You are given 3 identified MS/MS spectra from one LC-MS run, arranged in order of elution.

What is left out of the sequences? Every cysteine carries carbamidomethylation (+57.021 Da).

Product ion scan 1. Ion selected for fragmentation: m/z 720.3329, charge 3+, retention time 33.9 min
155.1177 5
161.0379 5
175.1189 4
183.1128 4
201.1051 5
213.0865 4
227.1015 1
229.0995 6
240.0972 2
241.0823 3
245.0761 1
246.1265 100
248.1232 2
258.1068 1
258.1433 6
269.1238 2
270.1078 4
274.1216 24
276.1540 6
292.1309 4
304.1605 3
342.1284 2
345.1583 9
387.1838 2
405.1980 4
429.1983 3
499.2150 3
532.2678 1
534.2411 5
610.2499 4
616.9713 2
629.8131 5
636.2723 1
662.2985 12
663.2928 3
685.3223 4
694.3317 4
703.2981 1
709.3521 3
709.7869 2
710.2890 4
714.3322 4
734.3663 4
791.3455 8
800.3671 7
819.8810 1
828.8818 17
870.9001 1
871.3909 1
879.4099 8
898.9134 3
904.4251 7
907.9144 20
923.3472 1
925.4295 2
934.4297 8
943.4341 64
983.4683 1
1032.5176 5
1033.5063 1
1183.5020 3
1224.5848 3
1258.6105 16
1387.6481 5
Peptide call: CIAGTGPDEPEKLEGAEEEK (confidence 99%)
Modifications: only the fixed ones | Matched intensity: 81% | Bonds covered: 14 of 19 | Order taken from the database: C1-I2, P7-D8, P10-E11, G15-A16, E19-K20
Assignments:
155.1177 5 n/a
161.0379 5 n/a
175.1189 4 n/a
183.1128 4 n/a
201.1051 5 n/a
213.0865 4 PD internal
227.1015 1 EP internal
229.0995 6 n/a
240.0972 2 EGA-H2O internal
241.0823 3 n/a
245.0761 1 DE internal
246.1265 100 a2
248.1232 2 n/a
258.1068 1 EGA internal
258.1433 6 y2-H2O
269.1238 2 n/a
270.1078 4 GPD internal
274.1216 24 b2
276.1540 6 y2
292.1309 4 n/a
304.1605 3 n/a
342.1284 2 PDE internal
345.1583 9 b3
387.1838 2 y3-H2O
405.1980 4 y3
429.1983 3 n/a
499.2150 3 n/a
532.2678 1 n/a
534.2411 5 y4
610.2499 4 n/a
616.9713 2 n/a
629.8131 5 y11++
636.2723 1 n/a
662.2985 12 y6
663.2928 3 n/a
685.3223 4 y12-H2O++
694.3317 4 y12++
703.2981 1 n/a
709.3521 3 n/a
709.7869 2 n/a
710.2890 4 n/a
714.3322 4 precursor-H2O+++
734.3663 4 n/a
791.3455 8 y7
800.3671 7 y14++
819.8810 1 y15-H2O++
828.8818 17 y15++
870.9001 1 y16-NH3++
871.3909 1 n/a
879.4099 8 y16++
898.9134 3 y17-H2O++
904.4251 7 y8
907.9144 20 y17++
923.3472 1 n/a
925.4295 2 n/a
934.4297 8 y18-H2O++
943.4341 64 y18++
983.4683 1 n/a
1032.5176 5 y9
1033.5063 1 n/a
1183.5020 3 n/a
1224.5848 3 n/a
1258.6105 16 y11
1387.6481 5 y12

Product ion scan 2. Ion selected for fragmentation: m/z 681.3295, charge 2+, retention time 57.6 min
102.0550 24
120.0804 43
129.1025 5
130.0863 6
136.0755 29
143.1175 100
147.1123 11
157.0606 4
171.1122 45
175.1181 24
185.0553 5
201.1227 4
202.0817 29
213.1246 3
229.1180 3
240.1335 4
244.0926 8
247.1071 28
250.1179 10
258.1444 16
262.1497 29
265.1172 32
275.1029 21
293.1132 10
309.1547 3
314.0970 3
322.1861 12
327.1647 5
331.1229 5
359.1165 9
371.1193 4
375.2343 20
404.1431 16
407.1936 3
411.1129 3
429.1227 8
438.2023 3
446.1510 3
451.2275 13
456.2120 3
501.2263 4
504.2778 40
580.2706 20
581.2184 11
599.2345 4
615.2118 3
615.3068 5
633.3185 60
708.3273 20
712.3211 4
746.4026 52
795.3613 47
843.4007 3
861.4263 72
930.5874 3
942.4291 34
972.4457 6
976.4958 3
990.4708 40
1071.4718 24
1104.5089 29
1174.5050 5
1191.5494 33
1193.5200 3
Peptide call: GLSNEDLEELSR (confidence 99%)
Modifications: none | Matched intensity: 59% | Bonds covered: 10 of 11 | Order taken from the database: G1-L2
Assignments:
102.0550 24 immonium E
120.0804 43 n/a
129.1025 5 n/a
130.0863 6 n/a
136.0755 29 n/a
143.1175 100 a2
147.1123 11 n/a
157.0606 4 n/a
171.1122 45 b2
175.1181 24 y1
185.0553 5 n/a
201.1227 4 LS internal
202.0817 29 SN internal
213.1246 3 n/a
229.1180 3 DL internal
240.1335 4 b3-H2O
244.0926 8 NE internal
247.1071 28 n/a
250.1179 10 n/a
258.1444 16 b3
262.1497 29 y2
265.1172 32 n/a
275.1029 21 n/a
293.1132 10 n/a
309.1547 3 n/a
314.0970 3 n/a
322.1861 12 n/a
327.1647 5 n/a
331.1229 5 SNE internal
359.1165 9 NED internal
371.1193 4 n/a
375.2343 20 y3
404.1431 16 n/a
407.1936 3 n/a
411.1129 3 n/a
429.1227 8 n/a
438.2023 3 n/a
446.1510 3 SNED internal
451.2275 13 n/a
456.2120 3 n/a
501.2263 4 b5
504.2778 40 y4
580.2706 20 n/a
581.2184 11 n/a
599.2345 4 b6-NH3
615.2118 3 n/a
615.3068 5 y5-H2O
633.3185 60 y5
708.3273 20 n/a
712.3211 4 b7-NH3
746.4026 52 y6
795.3613 47 n/a
843.4007 3 n/a
861.4263 72 y7
930.5874 3 n/a
942.4291 34 n/a
972.4457 6 n/a
976.4958 3 n/a
990.4708 40 y8
1071.4718 24 n/a
1104.5089 29 y9
1174.5050 5 y10-NH3
1191.5494 33 y10
1193.5200 3 n/a
Apparently also in the isolation window: EYEFSQEEFR [z=2] - b2 293.1132, y2 322.1861, y3 451.2275, y4 580.2706, y5 708.3273, y6 795.3613, y7 942.4291, y8 1071.4718

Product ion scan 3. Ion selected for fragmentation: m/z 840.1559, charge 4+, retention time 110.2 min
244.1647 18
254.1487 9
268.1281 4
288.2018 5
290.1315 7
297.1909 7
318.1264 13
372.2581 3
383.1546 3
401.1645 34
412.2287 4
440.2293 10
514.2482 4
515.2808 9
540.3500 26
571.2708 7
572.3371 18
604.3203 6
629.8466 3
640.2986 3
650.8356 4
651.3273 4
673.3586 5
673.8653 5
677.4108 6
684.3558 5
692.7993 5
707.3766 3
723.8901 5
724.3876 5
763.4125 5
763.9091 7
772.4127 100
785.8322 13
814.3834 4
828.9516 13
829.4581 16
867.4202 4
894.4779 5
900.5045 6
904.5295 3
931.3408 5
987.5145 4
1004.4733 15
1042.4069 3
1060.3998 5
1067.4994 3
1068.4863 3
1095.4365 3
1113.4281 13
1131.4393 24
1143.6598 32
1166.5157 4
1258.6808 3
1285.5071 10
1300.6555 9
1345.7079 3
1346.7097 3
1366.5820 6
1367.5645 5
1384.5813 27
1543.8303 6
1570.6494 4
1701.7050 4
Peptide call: TVGEQEN[Deamidated]GDEAPGVWMIPTSDPAANLHPAKPK (confidence 90%) or TVGEQ[Deamidated]ENGDEAPGVWMIPTSDPAANLHPAKPK (confidence 10%)
The doubt is over which residue is modified.
Modifications: deamidation on N7 | Matched intensity: 83% | Bonds covered: 16 of 31 | Order taken from the database: T1-E10, P12-G13, P22-A24, N25-L26, P28-A29, P31-K32
Assignments, assuming the first:
244.1647 18 y2
254.1487 9 PGV internal
268.1281 4 n/a
288.2018 5 n/a
290.1315 7 WM-CO internal
297.1909 7 PAK internal
318.1264 13 WM internal
372.2581 3 y3
383.1546 3 n/a
401.1645 34 PTSD internal
412.2287 4 n/a
440.2293 10 PGVW internal
514.2482 4 n/a
515.2808 9 y15+++
540.3500 26 y5
571.2708 7 PGVWM internal
572.3371 18 y11++
604.3203 6 PAANLH internal
629.8466 3 y12++
640.2986 3 n/a
650.8356 4 n/a
651.3273 4 n/a
673.3586 5 y13++
673.8653 5 y13++ isotope
677.4108 6 y6
684.3558 5 PGVWMI internal
692.7993 5 n/a
707.3766 3 n/a
723.8901 5 y14++
724.3876 5 y14++ isotope
763.4125 5 y15-H2O++
763.9091 7 y15-NH3++
772.4127 100 y15++
785.8322 13 n/a
814.3834 4 n/a
828.9516 13 y16++
829.4581 16 y16++ isotope
867.4202 4 n/a
894.4779 5 y17++
900.5045 6 n/a
904.5295 3 y8
931.3408 5 n/a
987.5145 4 y18++
1004.4733 15 n/a
1042.4069 3 b10-H2O
1060.3998 5 b10
1067.4994 3 n/a
1068.4863 3 n/a
1095.4365 3 n/a
1113.4281 13 b11-H2O
1131.4393 24 b11
1143.6598 32 y11
1166.5157 4 n/a
1258.6808 3 y12
1285.5071 10 b13
1300.6555 9 n/a
1345.7079 3 y13
1346.7097 3 y13 isotope
1366.5820 6 b14-H2O
1367.5645 5 b14-NH3
1384.5813 27 b14
1543.8303 6 y15
1570.6494 4 b15
1701.7050 4 b16

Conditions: The sample under study is from Homo sapiens. Experimental condition: strain: K562; treatment: none (nuclear proteome); extract: nuclear extract, FASP digest; method: label-free, SAX fractionation; fraction: SAX pH 3. Ions fragmented via HCD.